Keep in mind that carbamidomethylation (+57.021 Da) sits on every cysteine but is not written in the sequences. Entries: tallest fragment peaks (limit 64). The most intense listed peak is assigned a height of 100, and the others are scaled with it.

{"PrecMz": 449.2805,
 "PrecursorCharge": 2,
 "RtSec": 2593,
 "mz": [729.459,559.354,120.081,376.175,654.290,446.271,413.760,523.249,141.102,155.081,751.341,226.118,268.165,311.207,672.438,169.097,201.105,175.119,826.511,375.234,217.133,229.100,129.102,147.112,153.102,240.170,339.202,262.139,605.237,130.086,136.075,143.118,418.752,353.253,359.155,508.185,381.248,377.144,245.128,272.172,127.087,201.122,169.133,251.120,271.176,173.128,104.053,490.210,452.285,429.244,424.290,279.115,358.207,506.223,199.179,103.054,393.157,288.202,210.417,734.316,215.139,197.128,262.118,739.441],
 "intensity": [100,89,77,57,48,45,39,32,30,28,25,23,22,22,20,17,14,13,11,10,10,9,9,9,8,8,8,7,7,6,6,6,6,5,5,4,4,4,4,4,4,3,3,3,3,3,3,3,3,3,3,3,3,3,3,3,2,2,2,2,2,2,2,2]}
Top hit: APGIIASLR, 99%
Modifications: none
Error: +2.3 ppm
Intensity explained: 55%
Bond coverage: 8 of 8
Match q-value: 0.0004
Precursor neutral mass: 896.546 Da
Specificity: one end was not made by the enzyme
Explained peaks:
  175.119 y1
  288.202 y2
  375.234 y3
  446.271 y4
  559.354 y5
  672.438 y6
  729.459 y7
  826.511 y8
  413.760 y8²⁺
  169.097 b2
  226.118 b3
  339.202 b4
  452.285 b5
  271.176 y2-NH3
  358.207 y3-NH3
  429.244 y4-NH3
  141.102 a2
  311.207 a4
  424.290 a5
  127.087 internal PG-CO
  155.081 internal PG
  173.128 internal SL-CO
  201.122 internal SL
  268.165 internal PGI
  381.248 internal PGII

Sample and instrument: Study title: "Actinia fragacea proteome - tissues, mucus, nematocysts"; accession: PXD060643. The sample derives from Actinia fragacea. Sample details: material: nematocysts; extract: SDT buffer protein extract, trypsin digest. Protein digestion was performed with trypsin. These spectra were measured on Q Exactive HF.